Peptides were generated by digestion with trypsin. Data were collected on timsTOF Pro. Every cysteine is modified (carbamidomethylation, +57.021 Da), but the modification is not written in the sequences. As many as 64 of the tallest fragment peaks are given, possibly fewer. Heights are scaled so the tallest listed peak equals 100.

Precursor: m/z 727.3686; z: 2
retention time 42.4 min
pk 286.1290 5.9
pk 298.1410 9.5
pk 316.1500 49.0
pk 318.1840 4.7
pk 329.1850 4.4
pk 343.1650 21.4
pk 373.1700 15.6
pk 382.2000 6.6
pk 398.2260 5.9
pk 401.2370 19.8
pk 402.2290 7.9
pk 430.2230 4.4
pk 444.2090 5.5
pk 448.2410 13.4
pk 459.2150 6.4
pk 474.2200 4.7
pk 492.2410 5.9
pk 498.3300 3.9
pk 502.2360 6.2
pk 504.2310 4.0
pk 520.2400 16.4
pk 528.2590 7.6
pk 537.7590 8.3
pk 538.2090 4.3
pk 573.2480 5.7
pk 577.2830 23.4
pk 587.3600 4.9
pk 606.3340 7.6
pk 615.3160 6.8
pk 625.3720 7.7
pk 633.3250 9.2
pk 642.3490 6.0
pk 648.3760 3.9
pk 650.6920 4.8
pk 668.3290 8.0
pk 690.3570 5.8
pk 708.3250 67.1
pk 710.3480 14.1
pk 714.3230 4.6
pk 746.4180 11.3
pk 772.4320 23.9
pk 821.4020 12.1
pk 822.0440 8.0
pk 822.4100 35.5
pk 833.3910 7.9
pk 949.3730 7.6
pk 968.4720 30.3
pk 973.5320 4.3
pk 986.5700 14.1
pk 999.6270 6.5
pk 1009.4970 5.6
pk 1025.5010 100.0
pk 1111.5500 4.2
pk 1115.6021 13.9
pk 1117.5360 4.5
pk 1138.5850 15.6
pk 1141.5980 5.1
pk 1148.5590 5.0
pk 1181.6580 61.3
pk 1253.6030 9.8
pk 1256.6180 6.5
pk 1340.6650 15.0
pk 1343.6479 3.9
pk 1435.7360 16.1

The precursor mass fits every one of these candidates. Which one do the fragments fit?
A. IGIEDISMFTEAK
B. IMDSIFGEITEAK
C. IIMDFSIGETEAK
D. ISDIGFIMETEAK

Candidate D, ISDIGFIMETEAK.

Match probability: 0.99
Explained peaks: y4 = 448.2410; y5 +E = 577.2830; y6 +M = 708.3250; y7 +I = 821.4020; y8 +F = 968.4720; y9 +G = 1025.5010; y10 +I = 1138.5850; y11 +D = 1253.6030; b3 +ISD = 316.1500; b6 +IGF = 633.3250; b7 +I = 746.4180; y3-H2O = 329.1850; y4-H2O = 430.2230; b3-H2O = 298.1410; b6-H2O = 615.3160; int. IGF = 318.1840; int. SDIG = 373.1700